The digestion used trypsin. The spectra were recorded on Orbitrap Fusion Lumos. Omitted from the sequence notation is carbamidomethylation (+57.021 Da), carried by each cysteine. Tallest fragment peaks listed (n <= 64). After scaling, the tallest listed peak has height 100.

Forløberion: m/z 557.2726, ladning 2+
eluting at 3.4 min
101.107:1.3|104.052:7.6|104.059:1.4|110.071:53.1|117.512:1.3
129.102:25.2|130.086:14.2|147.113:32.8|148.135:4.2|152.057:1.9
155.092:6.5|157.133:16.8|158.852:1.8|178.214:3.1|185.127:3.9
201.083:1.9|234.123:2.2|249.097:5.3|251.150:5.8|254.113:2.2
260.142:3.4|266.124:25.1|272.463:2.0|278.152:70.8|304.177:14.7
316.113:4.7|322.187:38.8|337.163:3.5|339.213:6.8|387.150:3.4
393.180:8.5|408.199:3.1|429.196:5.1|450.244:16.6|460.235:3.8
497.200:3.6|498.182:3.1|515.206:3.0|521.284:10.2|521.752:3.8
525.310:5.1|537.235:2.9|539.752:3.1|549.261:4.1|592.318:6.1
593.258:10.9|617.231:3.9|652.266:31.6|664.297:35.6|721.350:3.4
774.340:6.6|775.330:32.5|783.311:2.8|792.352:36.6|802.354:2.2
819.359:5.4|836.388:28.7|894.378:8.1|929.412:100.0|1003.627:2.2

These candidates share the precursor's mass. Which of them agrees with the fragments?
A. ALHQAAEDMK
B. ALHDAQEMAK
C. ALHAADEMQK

A = ALHQAAEDMK.

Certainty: 99%
Peaks accounted for: 929.412: y8, 278.152: y2, 110.071: H immonium, 322.187: b3, 792.352: y7, 664.297: y6, 147.113: y1, 775.330: y7-NH3, 836.388: b8, 129.102: y1-H2O, 266.124: int(HQ), 157.133: a2, 450.244: b4, 304.177: b3-H2O, 130.086: y1-NH3, 593.258: y5, 521.284: b5, 393.180: y3, 104.052: M immonium, 774.340: y7-H2O, 592.318: b6, 251.150: int(LH), 819.359: b8-NH3, 316.113: int(AED), 185.127: b2, 521.752: y9++, 337.163: int(HQA), 387.150: int(AAED), 260.142: y2-H2O, 408.199: int(HQAA), 101.107: K immonium